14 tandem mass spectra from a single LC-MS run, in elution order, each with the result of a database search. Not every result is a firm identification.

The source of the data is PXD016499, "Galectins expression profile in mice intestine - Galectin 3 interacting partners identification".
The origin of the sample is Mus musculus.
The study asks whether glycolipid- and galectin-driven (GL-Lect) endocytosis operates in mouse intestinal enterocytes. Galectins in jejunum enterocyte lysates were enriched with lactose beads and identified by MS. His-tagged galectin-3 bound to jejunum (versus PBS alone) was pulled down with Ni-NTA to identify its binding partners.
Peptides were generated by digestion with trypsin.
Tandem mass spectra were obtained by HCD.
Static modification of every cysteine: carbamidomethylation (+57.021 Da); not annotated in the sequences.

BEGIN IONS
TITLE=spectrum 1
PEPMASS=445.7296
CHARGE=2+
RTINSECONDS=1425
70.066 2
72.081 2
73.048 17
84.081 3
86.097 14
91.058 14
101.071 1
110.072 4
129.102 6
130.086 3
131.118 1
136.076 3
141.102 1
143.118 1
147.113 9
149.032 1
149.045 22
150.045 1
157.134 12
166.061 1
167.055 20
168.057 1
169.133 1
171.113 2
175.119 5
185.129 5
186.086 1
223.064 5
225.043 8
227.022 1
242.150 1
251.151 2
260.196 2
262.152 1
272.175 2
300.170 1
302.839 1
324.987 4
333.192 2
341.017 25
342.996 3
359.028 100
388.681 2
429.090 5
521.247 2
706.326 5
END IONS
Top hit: ALGQCVSR (highly likely, 90%)
Theoretical neutral mass: 889.4440 Da | Bond coverage: 5 of 7 | Measured neutral mass: 889.445 Da | Order taken from the database: A1-L2, C5-V6
Peak labels:
  175.12 y1
  262.15 y2
  521.25 y4
  706.33 y6
  185.13 b2
  242.15 b3
  157.13 a2
  72.08 imm. V
  86.10 imm. L/I
  101.07 imm. Q

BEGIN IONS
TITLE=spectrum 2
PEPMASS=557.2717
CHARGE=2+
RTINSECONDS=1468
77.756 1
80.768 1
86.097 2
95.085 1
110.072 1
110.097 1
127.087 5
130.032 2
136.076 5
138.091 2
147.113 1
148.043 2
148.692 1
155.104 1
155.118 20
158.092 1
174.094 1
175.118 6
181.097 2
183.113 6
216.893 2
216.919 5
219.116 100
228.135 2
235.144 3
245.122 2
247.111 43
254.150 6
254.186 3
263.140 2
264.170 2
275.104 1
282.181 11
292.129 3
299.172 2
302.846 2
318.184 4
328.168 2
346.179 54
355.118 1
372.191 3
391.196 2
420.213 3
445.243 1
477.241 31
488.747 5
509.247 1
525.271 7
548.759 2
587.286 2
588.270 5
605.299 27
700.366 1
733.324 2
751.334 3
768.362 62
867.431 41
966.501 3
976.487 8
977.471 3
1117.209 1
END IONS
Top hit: M[+15.9949]VVYQGGTSR (almost certain, 99%)
Theoretical neutral mass: 1112.5284 Da | Bond coverage: 6 of 9 | Protein's organism: Mus musculus | Measured neutral mass: 1112.529 Da | Order taken from the database: G6-S9
Peak labels:
  175.12 y1
  477.24 y5
  605.30 y6
  768.36 y7
  867.43 y8
  966.50 y9
  247.11 b2
  346.18 b3
  509.25 b4
  158.09 y1-NH3
  245.12 y2-NH3
  587.29 y6-H2O
  588.27 y6-NH3
  183.11 b2-CH4SO
  282.18 b3-CH4SO
  328.17 b3-H2O
  445.24 b4-CH4SO
  219.12 a2
  318.18 a3
  525.27 precursor-CH4SO++
  548.76 precursor-NH3++
  235.14 internal-VY-CO
  263.14 internal-VY
  292.13 internal-YQ
  391.20 internal-VYQ
  136.08 imm. Y

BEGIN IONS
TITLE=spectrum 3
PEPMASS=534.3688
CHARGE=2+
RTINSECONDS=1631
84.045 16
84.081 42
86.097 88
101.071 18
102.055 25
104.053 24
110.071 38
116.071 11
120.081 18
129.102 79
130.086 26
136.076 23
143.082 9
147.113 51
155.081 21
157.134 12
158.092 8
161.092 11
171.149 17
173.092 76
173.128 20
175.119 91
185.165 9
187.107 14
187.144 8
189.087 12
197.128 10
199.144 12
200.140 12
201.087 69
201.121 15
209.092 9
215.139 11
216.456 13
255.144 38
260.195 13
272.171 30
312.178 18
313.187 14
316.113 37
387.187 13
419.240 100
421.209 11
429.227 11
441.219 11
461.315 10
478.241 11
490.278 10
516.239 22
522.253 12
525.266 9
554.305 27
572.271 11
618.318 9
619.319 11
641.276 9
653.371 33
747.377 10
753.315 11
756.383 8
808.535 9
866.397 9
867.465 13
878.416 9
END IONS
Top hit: KLTRPLVLK (more likely than not, 80%)
Measured neutral mass: 1066.723 Da
Peak labels:
  147.11 y1
  260.20 y2
  808.54 b7
  461.32 b8++
  129.10 y1-H2O
  130.09 y1-NH3
  84.08 imm. K-NH3
  86.10 imm. L/I
Likely also present: AEDVVLEHR/2 at m/z 534.28, with y1 175.12, b2 201.09, y2 312.18, b3 316.11, y3 441.22, y4 554.31, y5 653.37, y7 867.47

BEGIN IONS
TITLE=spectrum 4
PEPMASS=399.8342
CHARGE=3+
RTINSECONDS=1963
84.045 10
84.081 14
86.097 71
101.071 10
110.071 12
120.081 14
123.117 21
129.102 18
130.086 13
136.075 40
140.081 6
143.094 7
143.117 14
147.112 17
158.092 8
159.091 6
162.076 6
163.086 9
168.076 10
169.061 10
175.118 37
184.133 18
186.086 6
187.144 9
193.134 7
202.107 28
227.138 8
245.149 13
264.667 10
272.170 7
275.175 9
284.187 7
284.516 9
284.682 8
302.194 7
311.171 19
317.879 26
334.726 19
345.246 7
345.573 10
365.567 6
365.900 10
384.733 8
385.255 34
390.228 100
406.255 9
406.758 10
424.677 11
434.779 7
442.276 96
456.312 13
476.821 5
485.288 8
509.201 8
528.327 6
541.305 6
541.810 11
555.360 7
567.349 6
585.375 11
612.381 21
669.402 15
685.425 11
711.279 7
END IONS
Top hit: YWHDNCFR (highly likely, 90%)
Theoretical neutral mass: 1196.4822 Da | Bond coverage: 3 of 7 | Protein's organism: Mus musculus | Measured neutral mass: 1196.481 Da | Order taken from the database: Y1-W2, D4-F7
Peak labels:
  175.12 y1
  711.28 y5
  424.68 y6++
  158.09 y1-NH3
  509.20 y7-NH3++
  110.07 imm. H
  120.08 imm. F
  136.08 imm. Y
  159.09 imm. W
Likely also present: QGGLGPIR/2 at m/z 399.23, with b2 186.09, y3 385.26, y4 442.28, y5 555.36, y6 612.38, y7 669.40

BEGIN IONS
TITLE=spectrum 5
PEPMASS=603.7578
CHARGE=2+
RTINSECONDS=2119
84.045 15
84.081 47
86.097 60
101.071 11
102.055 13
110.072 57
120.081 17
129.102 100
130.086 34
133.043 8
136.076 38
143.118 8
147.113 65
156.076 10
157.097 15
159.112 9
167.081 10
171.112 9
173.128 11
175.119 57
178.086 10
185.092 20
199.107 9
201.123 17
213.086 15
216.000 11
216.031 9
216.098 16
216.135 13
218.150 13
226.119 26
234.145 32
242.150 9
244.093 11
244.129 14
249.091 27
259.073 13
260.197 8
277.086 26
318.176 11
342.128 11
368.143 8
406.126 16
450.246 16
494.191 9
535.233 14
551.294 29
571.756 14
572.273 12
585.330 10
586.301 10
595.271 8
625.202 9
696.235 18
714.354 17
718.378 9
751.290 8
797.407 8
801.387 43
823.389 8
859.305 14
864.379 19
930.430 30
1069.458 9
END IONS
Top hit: M[+15.9949]EESYTFQR (almost certain, 99%)
Theoretical neutral mass: 1205.5023 Da | Bond coverage: 6 of 8 | Protein's organism: Mus musculus | Measured neutral mass: 1205.501 Da | Order taken from the database: M1-E2, F7-Q8
Peak labels:
  175.12 y1
  450.25 y3
  551.29 y4
  714.35 y5
  801.39 y6
  930.43 y7
  277.09 b2
  406.13 b3
  213.09 b2-CH4SO
  259.07 b2-H2O
  342.13 b3-CH4SO
  249.09 a2
  571.76 precursor-CH4SO++
  84.05 imm. E-H2O
  101.07 imm. Q
  102.06 imm. E
  120.08 imm. F
  136.08 imm. Y

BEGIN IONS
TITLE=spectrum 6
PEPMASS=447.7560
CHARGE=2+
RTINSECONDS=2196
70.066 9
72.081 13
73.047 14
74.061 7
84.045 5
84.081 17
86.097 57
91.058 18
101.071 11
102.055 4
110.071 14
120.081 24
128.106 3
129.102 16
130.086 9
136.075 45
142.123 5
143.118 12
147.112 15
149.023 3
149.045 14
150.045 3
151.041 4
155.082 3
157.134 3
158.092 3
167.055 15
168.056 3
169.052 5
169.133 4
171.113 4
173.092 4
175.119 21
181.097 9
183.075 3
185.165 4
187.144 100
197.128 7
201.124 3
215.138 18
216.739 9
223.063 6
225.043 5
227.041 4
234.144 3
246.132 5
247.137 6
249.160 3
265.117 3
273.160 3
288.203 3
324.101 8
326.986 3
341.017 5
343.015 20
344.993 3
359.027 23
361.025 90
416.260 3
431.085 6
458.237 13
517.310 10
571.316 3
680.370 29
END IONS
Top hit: TLYTQIR (almost certain, 99%)
Theoretical neutral mass: 893.4971 Da | Bond coverage: 5 of 6 | Protein's organism: Mus musculus | Measured neutral mass: 893.497 Da | Order taken from the database: T1-L2
Peak labels:
  175.12 y1
  288.20 y2
  416.26 y3
  517.31 y4
  680.37 y5
  215.14 b2
  158.09 y1-NH3
  197.13 b2-H2O
  74.06 a1
  187.14 a2
  84.05 imm. Q-NH3
  86.10 imm. L/I
  101.07 imm. Q
  136.08 imm. Y

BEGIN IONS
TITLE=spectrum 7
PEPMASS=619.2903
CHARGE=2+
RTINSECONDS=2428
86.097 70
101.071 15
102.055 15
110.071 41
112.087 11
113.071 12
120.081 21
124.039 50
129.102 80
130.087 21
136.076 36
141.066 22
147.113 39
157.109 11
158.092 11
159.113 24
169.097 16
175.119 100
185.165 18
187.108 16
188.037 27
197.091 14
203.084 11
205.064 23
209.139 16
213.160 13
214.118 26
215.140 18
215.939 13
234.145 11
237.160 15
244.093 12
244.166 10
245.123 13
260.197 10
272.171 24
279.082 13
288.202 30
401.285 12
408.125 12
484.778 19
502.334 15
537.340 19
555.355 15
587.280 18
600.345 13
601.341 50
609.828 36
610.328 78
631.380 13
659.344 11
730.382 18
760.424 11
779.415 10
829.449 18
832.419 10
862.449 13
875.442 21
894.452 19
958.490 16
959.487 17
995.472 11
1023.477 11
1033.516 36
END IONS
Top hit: GM[+15.9949]GTDEETLIR (almost certain, 99%)
Theoretical neutral mass: 1236.5656 Da | Bond coverage: 8 of 10 | Protein's organism: Mus musculus | Measured neutral mass: 1236.566 Da | Order taken from the database: G1-M2, G3-T4
Peak labels:
  175.12 y1
  288.20 y2
  401.29 y3
  502.33 y4
  631.38 y5
  760.42 y6
  875.44 y7
  1033.52 y9
  205.06 b2
  157.11 y1-H2O
  158.09 y1-NH3
  958.49 y8-H2O
  141.07 b2-CH4SO
  86.10 imm. L/I
  102.06 imm. E
  112.09 imm. R-NH3
  959.49 y8-H2O 13C

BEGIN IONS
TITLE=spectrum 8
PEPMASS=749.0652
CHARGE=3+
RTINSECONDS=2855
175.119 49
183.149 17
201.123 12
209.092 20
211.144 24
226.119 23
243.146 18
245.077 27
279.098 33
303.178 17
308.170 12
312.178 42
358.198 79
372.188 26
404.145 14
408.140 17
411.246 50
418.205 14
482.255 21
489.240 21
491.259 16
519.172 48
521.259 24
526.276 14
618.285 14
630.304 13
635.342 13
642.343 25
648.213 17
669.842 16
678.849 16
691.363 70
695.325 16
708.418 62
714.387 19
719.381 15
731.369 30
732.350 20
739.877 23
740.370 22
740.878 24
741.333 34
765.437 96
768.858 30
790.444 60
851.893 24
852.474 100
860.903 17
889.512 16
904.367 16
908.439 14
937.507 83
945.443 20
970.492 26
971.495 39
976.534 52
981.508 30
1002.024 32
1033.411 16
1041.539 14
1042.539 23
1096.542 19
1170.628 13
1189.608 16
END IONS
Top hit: NKEPRPPSYTVSVVGLSGTEK (highly likely, 90%)
Theoretical neutral mass: 2244.1750 Da | Bond coverage: 6 of 20 | Protein's organism: Mus musculus | Measured neutral mass: 2244.174 Da | Order taken from the database: N1-K2, P4-V11, G15-L16, S17-K21
Peak labels:
  521.26 y5
  691.36 y7
  889.51 y9
  976.53 y10
  937.51 y18++
  1002.02 y19++
  243.15 b2
  372.19 b3
  635.34 b11++
  678.85 b12++
  226.12 b2-NH3
  526.28 b9-H2O++
  669.84 b12-H2O++
  719.38 b13-H2O++
  1041.54 b20-NH3++

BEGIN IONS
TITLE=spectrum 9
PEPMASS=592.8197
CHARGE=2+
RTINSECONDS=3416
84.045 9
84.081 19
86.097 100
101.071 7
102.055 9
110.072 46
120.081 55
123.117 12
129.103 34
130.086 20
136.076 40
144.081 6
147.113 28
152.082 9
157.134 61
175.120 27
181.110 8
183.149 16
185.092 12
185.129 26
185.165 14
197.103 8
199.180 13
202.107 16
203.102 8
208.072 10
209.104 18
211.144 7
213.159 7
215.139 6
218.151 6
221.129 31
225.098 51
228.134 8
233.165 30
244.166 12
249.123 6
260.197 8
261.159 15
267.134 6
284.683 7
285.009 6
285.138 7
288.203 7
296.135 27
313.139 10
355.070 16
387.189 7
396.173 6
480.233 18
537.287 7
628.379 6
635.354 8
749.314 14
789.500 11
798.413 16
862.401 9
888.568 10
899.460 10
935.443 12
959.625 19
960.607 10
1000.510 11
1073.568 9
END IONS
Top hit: ALTTYNNFLK (almost certain, 99%)
Theoretical neutral mass: 1183.6237 Da | Bond coverage: 6 of 9 | Protein's organism: Mus musculus | Measured neutral mass: 1183.625 Da | Order taken from the database: A1-L2, N6-F8
Peak labels:
  147.11 y1
  260.20 y2
  635.35 y5
  798.41 y6
  899.46 y7
  1000.51 y8
  185.13 b2
  129.10 y1-H2O
  130.09 y1-NH3
  157.13 a2
  84.08 imm. K-NH3
  86.10 imm. L/I
  120.08 imm. F
  136.08 imm. Y

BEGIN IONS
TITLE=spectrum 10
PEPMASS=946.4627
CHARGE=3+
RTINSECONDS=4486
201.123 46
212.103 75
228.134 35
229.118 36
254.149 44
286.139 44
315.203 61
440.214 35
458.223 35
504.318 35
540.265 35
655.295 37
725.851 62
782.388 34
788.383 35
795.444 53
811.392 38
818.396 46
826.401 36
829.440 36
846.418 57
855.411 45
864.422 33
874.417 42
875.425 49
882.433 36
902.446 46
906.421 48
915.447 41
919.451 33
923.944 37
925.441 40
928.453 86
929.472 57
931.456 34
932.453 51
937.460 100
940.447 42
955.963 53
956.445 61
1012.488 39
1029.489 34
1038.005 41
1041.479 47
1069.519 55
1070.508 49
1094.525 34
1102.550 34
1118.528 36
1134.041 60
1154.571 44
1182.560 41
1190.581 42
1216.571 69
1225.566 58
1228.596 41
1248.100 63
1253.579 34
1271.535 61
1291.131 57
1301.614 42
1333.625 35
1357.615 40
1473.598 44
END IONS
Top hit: ATGIDLENIVYYKDETHYFVM[+15.9949]TAK (highly likely, 90%)
Theoretical neutral mass: 2836.3629 Da | Bond coverage: 9 of 23 | Protein's organism: Mus musculus | Measured neutral mass: 2836.366 Da | Order taken from the database: A1-I4, N8-I9, Y11-K13, D14-T16, Y18-K24
Peak labels:
  875.43 y7
  1012.49 y8
  1357.62 y11
  906.42 y14++
  955.96 y15++
  1069.52 y17++
  1134.04 y18++
  1190.58 y19++
  1248.10 y20++
  458.22 b5
  201.12 y2-NH3
  1225.57 y10-NH3
  874.42 y14-CH4SO++
  212.10 b3-H2O
  440.21 b5-H2O
  1301.61 b22-H2O++
  940.45 precursor-H2O+++
  286.14 internal-GID

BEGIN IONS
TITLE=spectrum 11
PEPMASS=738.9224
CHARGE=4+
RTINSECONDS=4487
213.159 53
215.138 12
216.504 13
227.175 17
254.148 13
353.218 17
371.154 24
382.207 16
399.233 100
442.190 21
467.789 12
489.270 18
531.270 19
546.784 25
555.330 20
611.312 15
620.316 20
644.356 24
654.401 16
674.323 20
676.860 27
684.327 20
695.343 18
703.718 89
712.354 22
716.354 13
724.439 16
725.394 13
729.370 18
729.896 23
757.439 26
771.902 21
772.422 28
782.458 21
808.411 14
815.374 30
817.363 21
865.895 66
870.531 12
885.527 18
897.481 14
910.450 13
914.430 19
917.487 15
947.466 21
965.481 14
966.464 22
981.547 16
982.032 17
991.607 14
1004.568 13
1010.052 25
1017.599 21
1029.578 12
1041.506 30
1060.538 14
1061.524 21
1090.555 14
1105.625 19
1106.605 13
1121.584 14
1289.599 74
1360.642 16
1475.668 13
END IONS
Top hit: RGIEVVQLNLSRPIEEQGPLDVIIHK (highly likely, 90%)
Theoretical neutral mass: 2951.6556 Da | Bond coverage: 7 of 25 | Protein's organism: Mus musculus | Measured neutral mass: 2951.660 Da | Order taken from the database: R1-V5, N9-Q17, P19-L20, D21-K26
Peak labels:
  724.44 y6
  467.79 y8++
  991.61 y9
  1029.58 y18++
  555.33 b5
  654.40 b6
  782.46 b7
  981.55 b17++
  1010.05 b18++
  1106.61 b20-NH3++

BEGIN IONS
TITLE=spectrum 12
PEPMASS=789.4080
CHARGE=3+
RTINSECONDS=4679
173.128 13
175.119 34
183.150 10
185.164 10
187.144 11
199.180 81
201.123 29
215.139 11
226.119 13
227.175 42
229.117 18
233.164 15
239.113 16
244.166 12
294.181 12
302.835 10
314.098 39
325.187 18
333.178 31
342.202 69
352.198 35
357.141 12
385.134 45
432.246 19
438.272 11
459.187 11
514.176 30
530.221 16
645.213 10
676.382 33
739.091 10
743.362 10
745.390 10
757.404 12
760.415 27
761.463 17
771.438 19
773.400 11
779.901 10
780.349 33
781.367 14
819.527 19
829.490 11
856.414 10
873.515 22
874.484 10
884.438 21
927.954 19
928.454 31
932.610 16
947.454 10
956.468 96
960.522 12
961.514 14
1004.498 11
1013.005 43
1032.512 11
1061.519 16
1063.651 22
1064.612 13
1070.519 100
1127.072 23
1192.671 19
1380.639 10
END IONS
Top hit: ILDLGSGSGRDCYVLSQLVGEK (highly likely, 90%)
Theoretical neutral mass: 2365.1948 Da | Bond coverage: 10 of 21 | Protein's organism: Mus musculus | Measured neutral mass: 2365.202 Da | Order taken from the database: G7-V14, S16-L18, G20-K22
Peak labels:
  333.18 y3
  432.25 y4
  760.42 y7
  873.52 y8
  884.44 y16++
  927.95 y17++
  956.47 y18++
  1013.01 y19++
  1070.52 y20++
  1127.07 y21++
  227.18 b2
  342.20 b3
  947.45 y18-H2O++
  1004.50 y19-NH3++
  1061.52 y20-H2O++
  199.18 a2
  173.13 internal-LS-CO
  201.12 internal-LS
  229.12 internal-LD
  928.45 y17++ 13C

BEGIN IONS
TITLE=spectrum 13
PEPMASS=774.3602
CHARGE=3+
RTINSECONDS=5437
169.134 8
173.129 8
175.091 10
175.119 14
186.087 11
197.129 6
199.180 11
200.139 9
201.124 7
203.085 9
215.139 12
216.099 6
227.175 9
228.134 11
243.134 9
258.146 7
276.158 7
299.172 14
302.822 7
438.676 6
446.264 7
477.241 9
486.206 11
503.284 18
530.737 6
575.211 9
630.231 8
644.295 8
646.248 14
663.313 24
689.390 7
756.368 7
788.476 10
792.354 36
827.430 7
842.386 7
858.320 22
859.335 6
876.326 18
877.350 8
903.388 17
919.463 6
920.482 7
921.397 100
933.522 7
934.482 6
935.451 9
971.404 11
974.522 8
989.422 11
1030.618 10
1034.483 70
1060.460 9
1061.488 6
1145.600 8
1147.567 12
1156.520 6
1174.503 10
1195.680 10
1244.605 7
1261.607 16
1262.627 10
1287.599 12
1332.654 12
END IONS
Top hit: MAEDQAETIANLIEECGGLEK (almost certain, 99%)
Theoretical neutral mass: 2320.0563 Da | Bond coverage: 13 of 20 | Protein's organism: Mus musculus | Measured neutral mass: 2320.059 Da | Order taken from the database: M1-A2, E3-Q5, E7-I9, G18-L19, E20-K21
Peak labels:
  276.16 y2
  446.26 y4
  503.28 y5
  663.31 y6
  792.35 y7
  921.40 y8
  1034.48 y9
  1147.57 y10
  1261.61 y11
  1332.65 y12
  203.09 b2
  575.21 b5
  646.25 b6
  989.42 b9
  1060.46 b10
  1174.50 b11
  1287.60 b12
  258.15 y2-H2O
  903.39 y8-H2O
  858.32 b8-H2O
  971.40 b9-H2O
  175.09 a2
  186.09 internal-AN
  197.13 internal-TI-H2O
  199.18 internal-LI-CO
  200.14 internal-NL-CO
  215.14 internal-TI
  227.18 internal-LI
  228.13 internal-NL
  243.13 internal-IE
  299.17 internal-IAN

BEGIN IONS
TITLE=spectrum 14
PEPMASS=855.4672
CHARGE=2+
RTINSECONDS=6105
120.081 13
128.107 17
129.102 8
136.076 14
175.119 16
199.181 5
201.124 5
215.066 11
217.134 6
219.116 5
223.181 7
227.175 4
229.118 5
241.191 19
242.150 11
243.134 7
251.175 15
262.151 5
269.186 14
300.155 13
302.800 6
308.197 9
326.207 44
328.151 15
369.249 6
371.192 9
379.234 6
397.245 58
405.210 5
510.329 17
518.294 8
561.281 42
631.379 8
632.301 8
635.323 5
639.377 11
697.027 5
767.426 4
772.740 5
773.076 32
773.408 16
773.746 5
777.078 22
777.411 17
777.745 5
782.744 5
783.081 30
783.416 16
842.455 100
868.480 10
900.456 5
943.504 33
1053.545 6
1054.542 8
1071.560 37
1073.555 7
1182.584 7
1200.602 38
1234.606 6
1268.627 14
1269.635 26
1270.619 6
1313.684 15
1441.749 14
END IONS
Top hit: [+42.0106]-LIQKNQCHITRTR (highly likely, 90%)
Theoretical neutral mass: 1708.9155 Da | Bond coverage: 5 of 12 | Protein's organism: Mus musculus | Measured neutral mass: 1708.920 Da | Order taken from the database: L1-I2, K4-N5, C7-T12
Peak labels:
  175.12 y1
  943.50 y7
  1071.56 y8
  1313.68 y10
  1441.75 y11
  269.19 b2
  397.25 b3
  639.38 b5
  1053.55 y8-H2O
  251.18 b2-H2O
  379.23 b3-H2O
  128.11 a1
  241.19 a2
  369.25 a3